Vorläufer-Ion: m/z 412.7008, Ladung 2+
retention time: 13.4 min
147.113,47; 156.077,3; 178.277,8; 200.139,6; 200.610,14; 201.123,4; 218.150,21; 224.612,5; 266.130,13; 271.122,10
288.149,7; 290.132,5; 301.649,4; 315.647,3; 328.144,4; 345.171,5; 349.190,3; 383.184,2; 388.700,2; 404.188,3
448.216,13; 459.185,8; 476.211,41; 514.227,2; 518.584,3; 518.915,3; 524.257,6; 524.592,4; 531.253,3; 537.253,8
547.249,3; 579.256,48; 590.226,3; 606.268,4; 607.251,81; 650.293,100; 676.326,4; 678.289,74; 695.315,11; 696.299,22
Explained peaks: 147.113 y1, 218.150 y2, 349.190 y3, 537.253 y5, 288.149 b2, 345.171 b3, 476.211 b4, 607.251 b5, 678.289 b6, 200.139 y2-18, 201.123 y2-17, 676.326 y6-17, 271.122 b2-17, 328.144 b3-17, 459.185 b4-17, 590.226 b5-17, 448.216 a4, 579.256 a5, 650.293 a6, 404.188 precursor-17(2+)
Likeliest peptide: MRGMMAK
P(correct): 99%
Chemical formula: C32H61N11O8S3
Precursor mass error: +0.5 ppm
Explained intensity: 80%
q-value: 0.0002
Species: Homo sapiens
Precursor neutral mass: 823.387 Da
Order not fixed by the main ion series: M1-R2

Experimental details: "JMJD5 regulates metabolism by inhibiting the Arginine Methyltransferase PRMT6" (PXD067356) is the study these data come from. Species in the dataset: Homo sapiens and Mus musculus. Conditions of this sample: genotype: JMJD5 wild type. Proteins were digested with trypsin. Spectra were acquired by HCD fragmentation; the instrument was Orbitrap Fusion Lumos.